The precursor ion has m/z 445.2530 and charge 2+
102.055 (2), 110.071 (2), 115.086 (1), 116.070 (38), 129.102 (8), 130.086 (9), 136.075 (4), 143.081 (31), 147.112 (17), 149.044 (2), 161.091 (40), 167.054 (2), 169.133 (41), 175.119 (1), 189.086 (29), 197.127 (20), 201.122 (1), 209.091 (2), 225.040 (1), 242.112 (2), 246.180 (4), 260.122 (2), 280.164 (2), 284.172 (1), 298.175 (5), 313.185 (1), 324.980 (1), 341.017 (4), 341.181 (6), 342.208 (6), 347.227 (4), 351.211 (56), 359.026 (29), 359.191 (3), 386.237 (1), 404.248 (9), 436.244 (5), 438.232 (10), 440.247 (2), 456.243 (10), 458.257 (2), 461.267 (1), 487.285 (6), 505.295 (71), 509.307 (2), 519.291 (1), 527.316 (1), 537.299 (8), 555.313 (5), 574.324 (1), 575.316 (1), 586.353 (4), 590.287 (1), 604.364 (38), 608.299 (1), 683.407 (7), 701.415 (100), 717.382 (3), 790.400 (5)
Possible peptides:
  STPVTGTVK (confidence 0.99)
Modified residues: none; From protein: Cold shock DNA-binding domain protein (VC_A0184, Q9KMY2); Residues: 2-10; Species: Vibrio cholerae; Precursor neutral mass: 888.491 Da; Stretches of unproven order: S1-T2
Fragment ions: 129.102: y1-H2O+; 130.086: y1-NH3+; 147.112: y1+; 161.091: a2+; 169.133: PV-CO internal; 189.086: b2+; 197.127: PV internal; 201.122: VT internal; 242.112: TGT-H2O internal; 246.180: y2+; 260.122: TGT internal; 280.164: TPV-H2O internal; 298.175: TPV internal; 342.208: y7-H2O++; 347.227: y3+; 351.211: y7++; 359.191: VTGT internal; 386.237: y4-H2O+; 404.248: y4+; 436.244: p-H2O++; 456.243: PVTGT internal; 487.285: y5-H2O+; 505.295: y5+; 555.313: PVTGTV internal; 586.353: y6-H2O+; 604.364: y6+; 683.407: y7-H2O+; 701.415: y7+

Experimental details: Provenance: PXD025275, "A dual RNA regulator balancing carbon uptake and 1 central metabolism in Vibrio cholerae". This sample is of Vibrio cholerae O1 biovar El Tor str. N16961 origin. Co-immunoprecipitation proteomics to identify proteins binding the small protein VcdP in Vibrio cholerae. Wild-type cells carrying an empty vector control or a SPA-tagged VcdP over-expression plasmid were pulled down with anti-FLAG antibody, in three replicates each. Sample details: material: cell lysate immunoprecipitate; genotype: wild type with empty vector control; treatment: anti-FLAG pull-down; medium: LB; time: mid-log phase. Protein cleavage by trypsin. The measurements used Q Exactive Plus as the mass spectrometer and HCD for fragmentation.